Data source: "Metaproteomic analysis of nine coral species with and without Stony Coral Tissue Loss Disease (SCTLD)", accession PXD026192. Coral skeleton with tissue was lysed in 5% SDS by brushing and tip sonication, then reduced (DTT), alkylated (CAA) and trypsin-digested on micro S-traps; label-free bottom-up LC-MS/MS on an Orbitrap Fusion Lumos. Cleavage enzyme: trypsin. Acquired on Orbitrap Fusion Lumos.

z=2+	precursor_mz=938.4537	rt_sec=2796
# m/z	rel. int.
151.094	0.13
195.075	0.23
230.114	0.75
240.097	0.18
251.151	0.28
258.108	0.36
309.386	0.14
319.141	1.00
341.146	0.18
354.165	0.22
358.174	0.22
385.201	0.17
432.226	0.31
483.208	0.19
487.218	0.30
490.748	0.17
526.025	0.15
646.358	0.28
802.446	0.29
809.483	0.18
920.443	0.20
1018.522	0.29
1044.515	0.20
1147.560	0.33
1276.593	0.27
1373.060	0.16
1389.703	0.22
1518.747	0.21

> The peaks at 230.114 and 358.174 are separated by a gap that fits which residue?
Taking the difference yields 128.060, in agreement with glutamine (Q), residue mass 128.059.

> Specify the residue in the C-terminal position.
Tyrosine, Y.

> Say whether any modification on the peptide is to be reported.
No, none to report.

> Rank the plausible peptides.
TQQELEESEGVTIIHY
Probability: 99%
Not ruled out: n/a

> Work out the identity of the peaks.
230.114: b(2)+
240.097: int(QE-H2O)
251.151: int(IH)
258.108: int(QE)
319.141: y(2)+
341.146: b(3)-NH3+
358.174: b(3)+
432.226: y(3)+
487.218: b(4)+
646.358: y(5)+
802.446: y(7)+
1018.522: y(9)+
1147.560: y(10)+
1276.593: y(11)+
1389.703: y(12)+
1518.747: y(13)+

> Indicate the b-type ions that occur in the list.
b2, b3 and b4.

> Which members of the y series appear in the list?
y2, y3, y5, y7, y9, y10, y11, y12 and y13.